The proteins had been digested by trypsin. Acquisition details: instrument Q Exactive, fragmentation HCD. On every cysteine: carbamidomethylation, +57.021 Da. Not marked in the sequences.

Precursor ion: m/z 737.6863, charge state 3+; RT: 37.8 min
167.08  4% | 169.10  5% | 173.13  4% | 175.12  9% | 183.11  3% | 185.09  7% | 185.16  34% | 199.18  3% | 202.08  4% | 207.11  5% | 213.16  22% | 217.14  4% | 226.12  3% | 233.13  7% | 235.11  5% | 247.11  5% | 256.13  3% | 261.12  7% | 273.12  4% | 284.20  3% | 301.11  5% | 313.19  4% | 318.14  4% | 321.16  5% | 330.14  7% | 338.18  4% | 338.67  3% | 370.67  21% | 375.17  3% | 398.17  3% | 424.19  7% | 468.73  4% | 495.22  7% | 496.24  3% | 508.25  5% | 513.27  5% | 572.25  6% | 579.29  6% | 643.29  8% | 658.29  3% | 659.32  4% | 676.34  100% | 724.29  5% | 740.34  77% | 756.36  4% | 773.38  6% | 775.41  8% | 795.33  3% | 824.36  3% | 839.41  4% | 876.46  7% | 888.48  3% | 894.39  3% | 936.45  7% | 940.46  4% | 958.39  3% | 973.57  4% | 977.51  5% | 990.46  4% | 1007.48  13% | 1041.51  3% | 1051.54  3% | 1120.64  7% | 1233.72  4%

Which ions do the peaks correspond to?
175.12 → y1 +R
338.18 → y2 +Y
572.25 → y4 +SM[Oxidation]
643.29 → y5 +A
740.34 → y6 +P
370.67 → y6^2+
839.41 → y7 +V
940.46 → y8 +T
1041.51 → y9 +T
213.16 → b2 +IV
284.20 → b3 +A
513.27 → b5 +DN
773.38 → b7 +PY
936.45 → b8 +Y
1007.48 → b9 +A
321.16 → y2-NH3
508.25 → y4-CH4SO
579.29 → y5-CH4SO
676.34 → y6-CH4SO
338.67 → y6-CH4SO^2+
775.41 → y7-CH4SO
876.46 → y8-CH4SO
977.51 → y9-CH4SO
496.24 → b5-NH3
756.36 → b7-NH3
990.46 → b9-NH3
185.16 → a2
169.10 → int PA
207.11 → int YA-CO
233.13 → int PY-CO
235.11 → int YA
256.13 → int PAS
261.12 → int PY
301.11 → int ADN
375.17 → int NPY
398.17 → int YYA
424.19 → int PYY
495.22 → int PYYA
658.29 → int PYYAY

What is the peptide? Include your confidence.
IVADNPYYAYTTVPASM[Oxidation]YR (99%)

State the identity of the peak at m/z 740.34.
Assignment for m/z 740.34: y6, i.e. the last 6 residues (PASMYR), charge 1+.